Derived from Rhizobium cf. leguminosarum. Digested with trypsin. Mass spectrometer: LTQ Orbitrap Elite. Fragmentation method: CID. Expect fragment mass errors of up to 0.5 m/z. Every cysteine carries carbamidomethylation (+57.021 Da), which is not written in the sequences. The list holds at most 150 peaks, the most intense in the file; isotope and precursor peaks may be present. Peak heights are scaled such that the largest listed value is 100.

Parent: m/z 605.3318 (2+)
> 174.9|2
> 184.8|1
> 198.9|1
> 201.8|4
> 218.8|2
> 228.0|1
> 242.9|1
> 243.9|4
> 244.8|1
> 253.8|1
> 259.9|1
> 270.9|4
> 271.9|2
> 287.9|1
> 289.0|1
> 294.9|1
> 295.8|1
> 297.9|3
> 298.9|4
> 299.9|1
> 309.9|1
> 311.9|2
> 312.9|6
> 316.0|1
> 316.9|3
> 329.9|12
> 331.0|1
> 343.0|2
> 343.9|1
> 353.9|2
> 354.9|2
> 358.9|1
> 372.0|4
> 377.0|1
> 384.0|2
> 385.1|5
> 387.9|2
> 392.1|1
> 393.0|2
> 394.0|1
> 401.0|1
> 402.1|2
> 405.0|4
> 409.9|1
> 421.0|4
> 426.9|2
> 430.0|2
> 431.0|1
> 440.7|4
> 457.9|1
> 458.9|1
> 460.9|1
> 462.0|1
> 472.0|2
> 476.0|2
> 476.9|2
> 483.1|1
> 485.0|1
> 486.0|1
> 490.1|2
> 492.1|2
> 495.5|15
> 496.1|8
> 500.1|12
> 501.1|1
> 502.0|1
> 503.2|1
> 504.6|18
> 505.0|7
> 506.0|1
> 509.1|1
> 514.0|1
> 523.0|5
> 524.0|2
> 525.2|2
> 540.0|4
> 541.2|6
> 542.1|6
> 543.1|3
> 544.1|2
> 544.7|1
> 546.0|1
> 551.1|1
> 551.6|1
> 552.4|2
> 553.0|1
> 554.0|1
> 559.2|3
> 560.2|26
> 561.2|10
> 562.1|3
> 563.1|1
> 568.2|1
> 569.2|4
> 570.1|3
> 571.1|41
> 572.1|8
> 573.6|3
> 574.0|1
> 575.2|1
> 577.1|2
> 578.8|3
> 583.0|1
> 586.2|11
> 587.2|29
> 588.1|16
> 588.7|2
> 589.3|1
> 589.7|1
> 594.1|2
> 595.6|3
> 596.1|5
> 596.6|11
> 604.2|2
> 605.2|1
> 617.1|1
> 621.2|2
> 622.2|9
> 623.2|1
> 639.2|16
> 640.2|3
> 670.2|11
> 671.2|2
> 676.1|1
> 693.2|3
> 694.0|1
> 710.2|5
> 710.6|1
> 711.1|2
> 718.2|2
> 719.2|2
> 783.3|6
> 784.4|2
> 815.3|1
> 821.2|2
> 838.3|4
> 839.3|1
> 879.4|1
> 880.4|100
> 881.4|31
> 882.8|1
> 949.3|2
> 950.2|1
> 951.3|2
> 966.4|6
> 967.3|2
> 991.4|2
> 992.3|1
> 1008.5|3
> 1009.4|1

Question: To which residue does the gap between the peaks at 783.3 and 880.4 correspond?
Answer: Between the peaks lies a gap of 97.1, matching proline (P), for which the residue mass is 97.1.

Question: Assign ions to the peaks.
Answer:
ion	m/z
y3 +QPK	372.0
y4 +Q	500.1
y5 +A	571.1
y6 +V	670.2
y7 +L	783.3
y8 +P	880.4
y9 +Q	1008.5
y9++	504.6
b2 +SN	201.8
b3 +Q	329.9
b5 +PL	540.0
b6 +V	639.2
b7 +A	710.2
b8 +Q	838.3
b9 +Q	966.4
b3-H2O	311.9
b3-NH3	312.9
b5-NH3	523.0
b6-NH3	622.2
b7-NH3	693.2
b8-NH3	821.2
b9-NH3	949.3
y4 M+1	501.1
b5-NH3 M+1	524.0
y5 M+1	572.1
b6-NH3 M+1	623.2
b6 M+1	640.2
y6 M+1	671.2
b7-NH3 M+1	694.0
y7 M+1	784.4
b8 M+1	839.3
y8 M+1	881.4
b9-NH3 M+1	950.2
b9 M+1	967.3
y9 M+1	1009.4

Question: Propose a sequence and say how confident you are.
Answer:
- SNQPLVAQQPK, probability 0.99